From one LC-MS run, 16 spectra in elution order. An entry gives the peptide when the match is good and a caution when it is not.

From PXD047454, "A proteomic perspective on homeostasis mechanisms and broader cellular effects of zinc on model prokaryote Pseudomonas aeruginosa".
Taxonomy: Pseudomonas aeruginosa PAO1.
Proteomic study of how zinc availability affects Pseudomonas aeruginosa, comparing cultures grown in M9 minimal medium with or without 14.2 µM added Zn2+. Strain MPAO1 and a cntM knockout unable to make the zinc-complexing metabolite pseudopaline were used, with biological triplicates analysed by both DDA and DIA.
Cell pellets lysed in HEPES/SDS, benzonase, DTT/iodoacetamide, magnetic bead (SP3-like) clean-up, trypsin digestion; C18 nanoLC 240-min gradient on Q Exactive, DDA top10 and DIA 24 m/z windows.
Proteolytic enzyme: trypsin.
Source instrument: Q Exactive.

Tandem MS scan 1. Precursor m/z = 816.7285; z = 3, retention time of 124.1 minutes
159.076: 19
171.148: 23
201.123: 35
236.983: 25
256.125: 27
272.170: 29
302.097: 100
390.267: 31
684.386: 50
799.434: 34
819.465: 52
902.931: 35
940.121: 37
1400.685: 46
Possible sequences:
* GEDIIDLSM(ox)GNPDGPTPPHIVEK at M+1 (weak)
Marked peaks: b3+ = 302.10 | y7+ = 819.47 | y17++ = 902.93 | a2+ = 159.08

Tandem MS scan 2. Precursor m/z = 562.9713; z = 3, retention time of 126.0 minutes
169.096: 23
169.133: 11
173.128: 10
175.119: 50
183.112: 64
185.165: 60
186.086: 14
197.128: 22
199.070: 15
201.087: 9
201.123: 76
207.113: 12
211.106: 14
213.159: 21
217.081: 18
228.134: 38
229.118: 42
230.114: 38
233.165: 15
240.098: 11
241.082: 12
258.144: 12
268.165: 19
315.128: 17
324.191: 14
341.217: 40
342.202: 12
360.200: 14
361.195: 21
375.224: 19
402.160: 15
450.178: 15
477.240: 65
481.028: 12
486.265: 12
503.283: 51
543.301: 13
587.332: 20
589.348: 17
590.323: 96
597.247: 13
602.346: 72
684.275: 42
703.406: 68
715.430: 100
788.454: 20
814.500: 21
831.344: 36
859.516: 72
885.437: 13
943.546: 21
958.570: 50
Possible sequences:
* EVLSEGQEVIVQVEK at M+1 (very strong)
Protein's organism: Pseudomonas aeruginosa
Marked peaks: y6+ = 715.43 | a2+ = 201.12 | y5+ = 602.35 | y4+ = 503.28 | b2+ = 229.12 | internal IVQ = 341.22 | y7+ = 814.50 | y8+ = 943.55 | y3+ = 375.22 | internal EGQ = 315.13 | internal SEGQ = 402.16 | b2-H2O+ = 211.11 | b3-H2O+ = 324.19 | y2-H2O+ = 258.14 | b3+ = 342.20

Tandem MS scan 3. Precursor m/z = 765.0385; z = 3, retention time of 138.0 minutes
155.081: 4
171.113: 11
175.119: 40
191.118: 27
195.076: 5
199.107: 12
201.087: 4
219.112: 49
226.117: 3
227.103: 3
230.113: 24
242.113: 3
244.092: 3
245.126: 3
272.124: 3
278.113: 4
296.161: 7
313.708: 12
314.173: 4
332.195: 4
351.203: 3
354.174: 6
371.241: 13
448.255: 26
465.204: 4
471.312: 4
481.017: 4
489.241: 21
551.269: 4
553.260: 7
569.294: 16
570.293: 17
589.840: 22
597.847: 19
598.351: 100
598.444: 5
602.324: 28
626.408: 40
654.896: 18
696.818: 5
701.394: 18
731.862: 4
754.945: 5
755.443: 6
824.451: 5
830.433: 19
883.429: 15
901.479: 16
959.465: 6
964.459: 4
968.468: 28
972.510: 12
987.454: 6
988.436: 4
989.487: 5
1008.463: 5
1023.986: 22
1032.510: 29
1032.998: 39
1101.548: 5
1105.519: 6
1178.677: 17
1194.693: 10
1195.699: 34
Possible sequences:
* TQQGIENLTNAEAAEVIAQDR with a sodium ion in place of a proton (+21.982 Da); the site is not settled (strong)
Protein's organism: Pseudomonas aeruginosa
Marked peaks: y1+ = 175.12 | y19++ = 1032.51 | y18++ = 968.47 | y5+ = 602.32 | b2+ = 230.11 | y19-NH3++ = 1023.99 | y4+ = 489.24 | y7+ = 830.43 | y6+ = 701.39 | y8+ = 901.48 | y16++ = 883.43 | y9+ = 972.51 | y18-H2O++ = 959.47 | y10+ = 1101.55 | y10++ = 551.27 | internal AEA = 272.12 | y6++ = 351.20 | y4++ = 245.13

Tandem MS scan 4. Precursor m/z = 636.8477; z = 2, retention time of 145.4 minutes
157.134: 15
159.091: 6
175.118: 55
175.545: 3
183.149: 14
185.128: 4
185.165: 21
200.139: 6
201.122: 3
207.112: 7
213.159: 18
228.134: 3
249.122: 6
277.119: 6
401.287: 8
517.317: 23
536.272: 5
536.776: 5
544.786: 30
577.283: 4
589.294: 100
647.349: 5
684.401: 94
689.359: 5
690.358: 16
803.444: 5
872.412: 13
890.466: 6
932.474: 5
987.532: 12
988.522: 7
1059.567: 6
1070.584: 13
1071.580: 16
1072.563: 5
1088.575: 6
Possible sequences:
* ALPIGDPGELLR plus a sodium ion in place of a proton (+21.982 Da), site not determined (very weak)
Marked peaks: b6+ = 589.29 | y6+ = 684.40 | y1+ = 175.12 | y10++ = 544.79 | a2+ = 157.13 | b9+ = 872.41 | y3+ = 401.29 | y10+ = 1088.58 | y10-NH3++ M+1 = 536.78 | y10-NH3++ = 536.27 | b2+ = 185.13

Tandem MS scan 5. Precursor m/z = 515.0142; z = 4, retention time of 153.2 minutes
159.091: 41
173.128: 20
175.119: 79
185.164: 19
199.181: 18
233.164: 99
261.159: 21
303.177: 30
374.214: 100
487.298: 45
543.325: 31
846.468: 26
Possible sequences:
* LDATFAGVRFSEMSGLAQR at M+1 (weak)
Marked peaks: y3+ = 374.21 | y1+ = 175.12 | y4+ = 487.30 | y2+ = 303.18

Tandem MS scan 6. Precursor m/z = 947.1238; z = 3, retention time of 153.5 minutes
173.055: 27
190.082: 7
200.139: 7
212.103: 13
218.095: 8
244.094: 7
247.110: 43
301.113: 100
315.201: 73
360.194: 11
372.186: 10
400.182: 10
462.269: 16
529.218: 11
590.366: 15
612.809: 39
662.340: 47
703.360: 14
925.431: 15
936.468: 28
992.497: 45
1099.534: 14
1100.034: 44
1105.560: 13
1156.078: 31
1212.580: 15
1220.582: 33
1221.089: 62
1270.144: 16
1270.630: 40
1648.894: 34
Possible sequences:
* GDQVELTQVLEENEQLGTEDKFPAK with a sodium ion in place of a proton (+21.982 Da); the site is not settled (weak)
Marked peaks: b3+ = 301.11 | y3+ = 315.20 | y21++ M+1 = 1221.09 | y9+ = 992.50 | y21++ = 1220.58 | y20++ = 1156.08 | b2+ = 173.06 | y4+ = 462.27 | y22++ = 1270.14 | y5+ = 590.37 | y19++ = 1099.53 | b5+ = 529.22 | b4+ = 400.18 | a4+ = 372.19 | internal DQ = 244.09 | y2-H2O+ = 200.14

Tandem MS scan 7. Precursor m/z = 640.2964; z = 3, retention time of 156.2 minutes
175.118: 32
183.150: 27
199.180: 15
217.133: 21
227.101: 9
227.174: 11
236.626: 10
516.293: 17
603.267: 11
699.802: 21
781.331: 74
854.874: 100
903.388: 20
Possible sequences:
* LPFYENYYAGGFNSVR, carrying a sodium ion in place of a proton (+21.982 Da) at an undetermined site (weak)
Marked peaks: y14++ = 854.87 | y13++ = 781.33 | y1+ = 175.12 | a2+ = 183.15 | y12++ = 699.80 | y15++ = 903.39

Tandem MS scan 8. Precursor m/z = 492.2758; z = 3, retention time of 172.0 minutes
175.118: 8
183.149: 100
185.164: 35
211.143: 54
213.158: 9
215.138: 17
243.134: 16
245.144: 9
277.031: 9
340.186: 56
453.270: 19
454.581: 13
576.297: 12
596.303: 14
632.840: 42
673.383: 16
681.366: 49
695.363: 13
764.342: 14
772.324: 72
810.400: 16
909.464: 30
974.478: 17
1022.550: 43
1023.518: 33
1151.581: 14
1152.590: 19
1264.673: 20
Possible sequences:
* IPLELVDVADQLK with a sodium ion in place of a proton (+21.982 Da) (unlocalised) (strong)
Protein's organism: Pseudomonas aeruginosa
Marked peaks: a2+ = 183.15 | internal PLE = 340.19 | b2+ = 211.14 | y12++ = 681.37 | y9+ = 1022.55 | y11++ = 632.84 | internal LV-CO = 185.16 | y8+ = 909.46 | y11+ = 1264.67 | y10+ M+1 = 1152.59 | b4+ = 453.27 | internal LE-CO = 215.14 | y7+ = 810.40 | internal LE = 243.13 | y5+ = 596.30 | y10+ = 1151.58 | y6+ = 695.36 | y12+++ = 454.58 | y10++ = 576.30 | internal LV = 213.16

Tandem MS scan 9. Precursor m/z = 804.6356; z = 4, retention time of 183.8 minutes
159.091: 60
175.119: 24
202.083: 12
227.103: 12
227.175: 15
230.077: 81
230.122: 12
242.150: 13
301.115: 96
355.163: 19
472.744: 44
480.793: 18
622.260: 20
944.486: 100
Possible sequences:
* NDALGDPFINESHVQAFGWATPEQLAQMK at M+1 (weak)
* NDALGDPFIN(deam)ESHVQAFGWATPEQLAQMK (very weak)
Either deamidation, or the instrument picked a heavier isotope.
Marked peaks (best match): y8+ = 944.49 | b3+ = 301.12 | b2+ = 230.08 | immonium W = 159.09 | y8++ = 472.74 | internal PEQ = 355.16 | internal QL = 242.15 | internal PE = 227.10 | a2+ = 202.08

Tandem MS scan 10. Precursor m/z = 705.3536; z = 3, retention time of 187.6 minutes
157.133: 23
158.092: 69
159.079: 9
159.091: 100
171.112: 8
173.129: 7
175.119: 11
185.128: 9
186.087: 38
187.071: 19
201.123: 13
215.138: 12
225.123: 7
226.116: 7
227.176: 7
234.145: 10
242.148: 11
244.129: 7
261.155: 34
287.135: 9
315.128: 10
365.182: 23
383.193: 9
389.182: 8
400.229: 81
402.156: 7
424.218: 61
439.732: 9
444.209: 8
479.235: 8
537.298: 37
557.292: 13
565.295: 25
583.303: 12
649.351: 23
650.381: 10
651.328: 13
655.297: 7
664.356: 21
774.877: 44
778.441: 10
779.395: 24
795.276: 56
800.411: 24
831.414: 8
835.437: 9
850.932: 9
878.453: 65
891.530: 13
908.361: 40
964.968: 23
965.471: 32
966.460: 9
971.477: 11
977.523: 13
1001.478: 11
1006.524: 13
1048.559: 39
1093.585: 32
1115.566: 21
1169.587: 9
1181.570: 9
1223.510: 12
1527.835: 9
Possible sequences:
* NATDNAGELISDLQLIYNK, carrying a sodium ion in place of a proton (+21.982 Da) at an undetermined site (strong)
Protein's organism: Pseudomonas aeruginosa
Marked peaks: a2+ = 158.09 | y3+ = 424.22 | b8+ = 795.28 | b9+ = 908.36 | b2+ = 186.09 | y4+ = 537.30 | y2+ = 261.16 | y17++ M+1 = 965.47 | y9+ = 1093.59 | y17++ = 964.97 | y7+ = 891.53 | b12+ = 1223.51 | y5+ = 650.38 | y6+ = 778.44 | b3+ = 287.14 | internal SDLQ = 444.21 | b4+ = 402.16 | y2-NH3+ = 244.13

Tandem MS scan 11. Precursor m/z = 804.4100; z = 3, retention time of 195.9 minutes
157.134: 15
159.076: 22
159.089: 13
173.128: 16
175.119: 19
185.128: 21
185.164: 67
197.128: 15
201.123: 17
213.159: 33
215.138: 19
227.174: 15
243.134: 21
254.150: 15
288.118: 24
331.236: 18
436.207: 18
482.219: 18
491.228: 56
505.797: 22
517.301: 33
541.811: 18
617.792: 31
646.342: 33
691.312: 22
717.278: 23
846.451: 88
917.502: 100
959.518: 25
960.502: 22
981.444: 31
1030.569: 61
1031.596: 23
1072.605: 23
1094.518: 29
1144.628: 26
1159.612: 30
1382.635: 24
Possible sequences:
* PAPHFDSTQLSAEIASLEADLAK (strong)
Protein's organism: Pseudomonas aeruginosa
Marked peaks: y9+ = 917.50 | y8+ = 846.45 | y10+ = 1030.57 | b9++ = 491.23 | y5+ = 517.30 | y6+ = 646.34 | b12-H2O++ = 617.79 | b9+ = 981.44 | y11+ = 1159.61 | b10+ = 1094.52 | internal SAE = 288.12 | internal SA = 159.08 | b13++ = 691.31 | internal EI = 243.13 | internal IA = 185.13 | internal EI-CO = 215.14 | b9-H2O++ = 482.22 | y3+ = 331.24 | y2-NH3+ = 201.12 | internal IA-CO = 157.13

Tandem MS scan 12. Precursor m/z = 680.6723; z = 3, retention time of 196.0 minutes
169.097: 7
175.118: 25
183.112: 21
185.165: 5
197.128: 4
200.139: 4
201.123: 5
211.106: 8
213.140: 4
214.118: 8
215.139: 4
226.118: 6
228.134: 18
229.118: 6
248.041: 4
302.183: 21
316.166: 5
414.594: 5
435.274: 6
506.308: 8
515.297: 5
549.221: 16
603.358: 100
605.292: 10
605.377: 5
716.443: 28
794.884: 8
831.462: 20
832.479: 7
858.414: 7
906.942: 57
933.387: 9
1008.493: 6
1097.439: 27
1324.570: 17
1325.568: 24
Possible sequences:
* LNPQDDLDYLDIPAFLR, carrying a sodium ion in place of a proton (+21.982 Da) at an undetermined site (strong)
Protein's organism: Pseudomonas aeruginosa
Marked peaks: y5+ = 603.36 | y15++ = 906.94 | y6+ = 716.44 | y1+ = 175.12 | b11+ M+1 = 1325.57 | y5++ = 302.18 | y7+ = 831.46 | b2+ = 228.13 | b11+ = 1324.57 | b8+ = 933.39 | y4+ = 506.31 | b2-NH3+ = 211.11 | internal PA = 169.10 | y14++ = 858.41 | internal PQ = 226.12 | y3+ = 435.27 | internal DL = 229.12 | internal PAF = 316.17 | internal DL-CO = 201.12 | a2+ = 200.14

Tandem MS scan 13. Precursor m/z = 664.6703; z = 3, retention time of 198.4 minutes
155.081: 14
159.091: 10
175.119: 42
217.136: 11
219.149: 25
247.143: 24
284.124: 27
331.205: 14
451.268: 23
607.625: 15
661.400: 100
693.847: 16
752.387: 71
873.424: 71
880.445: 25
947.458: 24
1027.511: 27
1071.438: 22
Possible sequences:
* VFIMDQADEFLPLYLR with a sodium ion in place of a proton (+21.982 Da); the site is not settled (weak)
Marked peaks: y5+ = 661.40 | y14++ = 873.42 | y1+ = 175.12 | a2+ = 219.15 | b2+ = 247.14 | y3+ = 451.27 | b9+ = 1071.44 | y11++ = 693.85 | y5++ = 331.21

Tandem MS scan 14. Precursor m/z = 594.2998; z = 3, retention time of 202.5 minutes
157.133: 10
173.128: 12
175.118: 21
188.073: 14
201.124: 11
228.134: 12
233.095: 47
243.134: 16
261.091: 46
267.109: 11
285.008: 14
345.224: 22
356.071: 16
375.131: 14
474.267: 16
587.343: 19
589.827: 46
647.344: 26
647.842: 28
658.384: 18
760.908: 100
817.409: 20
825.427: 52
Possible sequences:
* MENLDALVSQALEAVR plus a sodium ion in place of a proton (+21.982 Da), site not determined (strong)
Protein's organism: Pseudomonas aeruginosa
Marked peaks: y14++ = 760.91 | y15++ = 825.43 | a2+ = 233.10 | b2+ = 261.09 | y12++ M+1 = 647.84 | y12++ = 647.34 | y3+ = 345.22 | y1+ = 175.12 | y5+ = 587.34 | y6+ = 658.38 | y4+ = 474.27 | internal LE = 243.13 | b3+ = 375.13 | internal NL = 228.13

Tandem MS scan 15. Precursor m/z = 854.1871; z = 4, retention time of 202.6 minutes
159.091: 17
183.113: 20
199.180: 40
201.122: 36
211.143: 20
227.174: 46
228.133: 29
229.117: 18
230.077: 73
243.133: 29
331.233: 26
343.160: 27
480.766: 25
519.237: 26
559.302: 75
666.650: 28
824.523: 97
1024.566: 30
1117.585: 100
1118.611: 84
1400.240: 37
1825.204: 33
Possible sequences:
* LIMPGNITFATDSANIAPSFYAPLNNLANSFK at M+1 (weak)
Marked peaks: y10+ = 1117.59 | y10++ = 559.30 | b2+ = 227.17 | a2+ = 199.18

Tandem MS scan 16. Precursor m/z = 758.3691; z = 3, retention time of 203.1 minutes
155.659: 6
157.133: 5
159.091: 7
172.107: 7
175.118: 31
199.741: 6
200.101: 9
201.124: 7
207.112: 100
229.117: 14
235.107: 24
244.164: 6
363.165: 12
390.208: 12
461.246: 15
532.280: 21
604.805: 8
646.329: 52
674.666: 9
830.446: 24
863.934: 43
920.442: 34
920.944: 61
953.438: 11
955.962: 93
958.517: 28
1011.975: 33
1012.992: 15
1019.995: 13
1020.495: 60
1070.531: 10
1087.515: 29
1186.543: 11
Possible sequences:
* SFQANGFEALVEQALNAASQR plus a sodium ion in place of a proton (+21.982 Da), site not determined (strong)
Protein's organism: Pseudomonas aeruginosa
Marked peaks: a2+ = 207.11 | y18++ = 955.96 | y17++ M+1 = 920.94 | y6+ = 646.33 | y17++ = 920.44 | y1+ = 175.12 | y9+ = 958.52 | b2+ = 235.11 | y8+ = 830.45 | y5+ = 532.28 | y4+ = 461.25 | y19++ = 1020.00 | b3+ = 363.17 | y3+ = 390.21 | internal QA = 200.10 | y11++ = 604.81 | internal QA-CO = 172.11